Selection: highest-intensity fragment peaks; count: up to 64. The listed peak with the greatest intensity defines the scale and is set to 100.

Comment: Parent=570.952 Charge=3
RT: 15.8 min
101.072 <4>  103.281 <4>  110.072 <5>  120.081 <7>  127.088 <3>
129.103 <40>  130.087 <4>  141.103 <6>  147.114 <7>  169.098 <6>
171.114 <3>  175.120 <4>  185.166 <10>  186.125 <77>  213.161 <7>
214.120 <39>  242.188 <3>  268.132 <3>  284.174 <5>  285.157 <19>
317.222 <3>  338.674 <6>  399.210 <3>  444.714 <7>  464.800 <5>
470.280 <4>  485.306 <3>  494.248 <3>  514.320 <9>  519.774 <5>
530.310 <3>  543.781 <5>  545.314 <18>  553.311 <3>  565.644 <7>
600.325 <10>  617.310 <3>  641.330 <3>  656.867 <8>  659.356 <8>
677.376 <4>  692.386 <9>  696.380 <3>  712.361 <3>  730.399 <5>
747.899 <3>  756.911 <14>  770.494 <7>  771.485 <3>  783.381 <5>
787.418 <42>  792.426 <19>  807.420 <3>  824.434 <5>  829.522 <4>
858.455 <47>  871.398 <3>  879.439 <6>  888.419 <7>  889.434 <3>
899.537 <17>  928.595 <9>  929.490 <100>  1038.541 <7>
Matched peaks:
101.072 → Imm-Q
110.072 → Imm-H
120.081 → Imm-F
129.103 → y1-18
130.087 → y1-17
147.114 → y1
284.174 → y2
470.280 → b4
530.310 → y4
553.311 → b5-64
617.310 → b5
677.376 → y5
879.439 → y7
Top candidate: KNNLM[Oxidation]SQSDFFVHK 90%
Modified residues: oxidation on M5; Molecular formula: C75H115N21O23S; Share of listed intensity explained: 14%; Bonds covered: 7 of 13; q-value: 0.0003; Protein: Na+/solute symporter (DEACI_0804, A0A8S0Y034); Protein positions: 100-113; Neutral mass: 1709.834 Da; Residues whose order the peaks leave open: K1-L4, S6-Q7, S8-D9, F11-V12

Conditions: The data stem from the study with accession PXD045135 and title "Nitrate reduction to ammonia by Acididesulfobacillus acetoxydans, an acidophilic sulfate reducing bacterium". The sample material stems from Acididesulfobacillus acetoxydans. Recorded for this sample: strain: DSM 29876; material: cells; medium: anoxic basal medium with glycerol and yeast extract; time: mid-exponential phase; treatment: sulfate as electron acceptor (20 mM sulfate). The digestion used trypsin. Peptides were fragmented with HCD and the spectra were recorded on Orbitrap Exploris 480.